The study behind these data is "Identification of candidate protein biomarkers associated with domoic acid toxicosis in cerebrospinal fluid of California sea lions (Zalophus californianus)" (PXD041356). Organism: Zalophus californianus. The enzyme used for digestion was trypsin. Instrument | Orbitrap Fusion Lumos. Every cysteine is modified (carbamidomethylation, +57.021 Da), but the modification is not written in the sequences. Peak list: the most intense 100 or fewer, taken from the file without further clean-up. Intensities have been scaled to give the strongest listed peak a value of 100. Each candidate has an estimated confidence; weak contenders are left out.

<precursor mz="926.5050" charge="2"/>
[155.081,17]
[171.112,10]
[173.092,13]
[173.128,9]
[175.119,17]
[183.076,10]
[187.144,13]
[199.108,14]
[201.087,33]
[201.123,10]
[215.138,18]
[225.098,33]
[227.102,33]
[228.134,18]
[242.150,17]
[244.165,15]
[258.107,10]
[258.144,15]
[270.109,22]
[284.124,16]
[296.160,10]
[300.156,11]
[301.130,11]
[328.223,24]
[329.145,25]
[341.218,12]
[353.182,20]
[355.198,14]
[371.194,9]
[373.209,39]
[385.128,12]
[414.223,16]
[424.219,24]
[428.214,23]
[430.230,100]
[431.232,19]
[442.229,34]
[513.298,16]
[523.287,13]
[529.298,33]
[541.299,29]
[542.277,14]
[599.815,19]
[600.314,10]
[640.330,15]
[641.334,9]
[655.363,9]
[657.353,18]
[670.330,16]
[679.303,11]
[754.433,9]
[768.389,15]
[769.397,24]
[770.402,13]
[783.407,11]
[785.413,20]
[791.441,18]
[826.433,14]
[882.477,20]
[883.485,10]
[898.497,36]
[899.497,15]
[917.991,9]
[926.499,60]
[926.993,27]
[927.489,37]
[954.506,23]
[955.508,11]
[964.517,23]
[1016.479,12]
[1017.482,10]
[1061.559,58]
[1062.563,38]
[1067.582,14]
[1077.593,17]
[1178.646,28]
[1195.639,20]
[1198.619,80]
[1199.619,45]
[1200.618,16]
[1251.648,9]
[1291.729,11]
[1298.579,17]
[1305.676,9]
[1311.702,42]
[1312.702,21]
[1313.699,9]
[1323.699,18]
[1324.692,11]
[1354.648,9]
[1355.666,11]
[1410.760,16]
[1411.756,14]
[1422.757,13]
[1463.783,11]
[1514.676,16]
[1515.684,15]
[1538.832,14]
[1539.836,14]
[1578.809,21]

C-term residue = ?
Lysine, symbol K.

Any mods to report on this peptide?
The answer is no.

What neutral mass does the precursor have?
1850.995 Da, obtained as 2 × (m/z − 1.00728).

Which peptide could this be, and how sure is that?
EAIGAVIHYLQQVGPEK
Confidence: secure
Other candidates: n/a

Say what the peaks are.
155.08 is GP internal, 171.11 is IG internal, 173.09 is a(2), 183.08 is b(2)-H2O, 199.11 is PE-CO internal, 201.09 is b(2), 227.10 is PE internal, 228.13 is QV internal, 242.15 is LQ internal, 258.14 is y(2)-H2O, 284.12 is GPE internal, 296.16 is b(3)-H2O, 301.13 is HY internal, 341.22 is IGAV internal, 353.18 is b(4)-H2O, 355.20 is y(3)-H2O, 371.19 is b(4), 373.21 is y(3), 424.22 is b(5)-H2O, 430.23 is y(4), 431.23 is y(4) isotope, 442.23 is b(5), 513.30 is a(6), 523.29 is b(6)-H2O, 529.30 is y(5), 541.30 is b(6), 599.82 is y(10)^2+, 600.31 is y(10)^2+ isotope, 640.33 is y(6)-NH3, 641.33 is y(6)-NH3 isotope, 657.35 is y(6), 768.39 is y(7)-NH3, 785.41 is y(7), 791.44 is b(8), 898.50 is y(8), 899.50 is y(8) isotope, 917.99 is precursor-NH3^2+, 926.50 is precursor^2+, 926.99 is precursor^2+ isotope, 927.49 is precursor^2+ 2nd isotope, 954.51 is b(9), 955.51 is b(9) isotope, 1061.56 is y(9), 1062.56 is y(9) isotope, 1067.58 is b(10), 1195.64 is b(11), 1198.62 is y(10), 1199.62 is y(10) isotope, 1200.62 is y(10) 2nd isotope, 1305.68 is b(12)-H2O, 1311.70 is y(11), 1312.70 is y(11) isotope, 1313.70 is y(11) 2nd isotope, 1323.70 is b(12), 1324.69 is b(12) isotope, 1410.76 is y(12), 1411.76 is y(12) isotope, 1422.76 is b(13), 1463.78 is y(13)-H2O, 1538.83 is y(14), 1539.84 is y(14) isotope

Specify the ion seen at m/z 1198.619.
m/z 1198.619 represents y(10), namely the last 10 residues (HYLQQVGPEK), charge 1+.

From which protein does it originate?
Neurochondrin (NCDN, A0A6J2DDE2), residues 370 to 386.